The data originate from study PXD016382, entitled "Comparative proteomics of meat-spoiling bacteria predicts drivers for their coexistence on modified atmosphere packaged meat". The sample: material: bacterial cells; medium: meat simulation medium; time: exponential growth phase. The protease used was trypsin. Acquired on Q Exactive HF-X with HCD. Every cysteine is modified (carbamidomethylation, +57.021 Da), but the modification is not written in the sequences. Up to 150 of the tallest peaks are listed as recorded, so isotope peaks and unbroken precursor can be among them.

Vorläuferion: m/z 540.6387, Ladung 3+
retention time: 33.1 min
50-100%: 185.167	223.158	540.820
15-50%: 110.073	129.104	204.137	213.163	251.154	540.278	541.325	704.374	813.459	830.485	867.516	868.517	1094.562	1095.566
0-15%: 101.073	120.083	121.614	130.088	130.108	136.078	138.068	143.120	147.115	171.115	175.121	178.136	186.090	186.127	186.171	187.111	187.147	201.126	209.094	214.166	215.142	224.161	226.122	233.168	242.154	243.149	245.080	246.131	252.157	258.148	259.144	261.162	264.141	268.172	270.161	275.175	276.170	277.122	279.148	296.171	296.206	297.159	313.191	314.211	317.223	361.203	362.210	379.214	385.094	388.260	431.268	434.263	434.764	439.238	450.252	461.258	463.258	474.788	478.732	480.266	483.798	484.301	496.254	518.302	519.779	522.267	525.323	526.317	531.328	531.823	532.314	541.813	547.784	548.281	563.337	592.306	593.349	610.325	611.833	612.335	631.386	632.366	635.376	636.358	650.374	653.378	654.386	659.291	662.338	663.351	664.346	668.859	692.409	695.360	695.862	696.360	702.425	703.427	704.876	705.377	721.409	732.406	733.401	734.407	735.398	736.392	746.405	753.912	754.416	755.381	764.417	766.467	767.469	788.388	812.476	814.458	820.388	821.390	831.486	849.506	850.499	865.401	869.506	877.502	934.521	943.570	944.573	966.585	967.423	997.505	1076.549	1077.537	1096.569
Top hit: LVANKPENTITYTR
Confidence: 0.99
Formula: C71H118N20O23 | Mass error: +16.3 ppm | Matched intensity: 24% | Bond coverage: 10 of 13 | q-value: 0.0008
Assigned peaks: 185.167 a2+; 1094.562 y9+; 213.163 b2+; 1095.566 y9+ isotope; 704.374 y12++; 704.876 y12++ isotope; 611.833 y10++; 186.171 a2+ isotope; 754.416 y6+; 175.121 y1+; 753.912 y13++; 695.862 y12-NH3++; 612.335 y10++ isotope; 547.784 y9++; 439.238 y3+; 1096.569 y9+ 2nd isotope; 696.360 y12-NH3++ isotope; 214.166 b2+ isotope; 705.377 y12++ 2nd isotope; 1077.537 y9-NH3+; 668.859 y11++; 997.505 y8+; 276.170 y2+; 1076.549 y9-H2O+; 548.281 y9++ isotope; 136.078 imm Y; 259.144 y2-NH3+
Probable second peptide in the scan: HIQAISNLGK, 2+, precursor 540.82. Ions: 147.115 y1+; 204.137 y2+; 251.154 b2+; 317.223 y3+; 379.214 b3+; 431.268 y4+; 450.252 b4+; 518.302 y5+; 563.337 b5+; 631.386 y6+; 650.374 b6+; 702.425 y7+; 764.417 b7+; 830.485 y8+; 877.502 b8+; 934.521 b9+; 943.570 y9+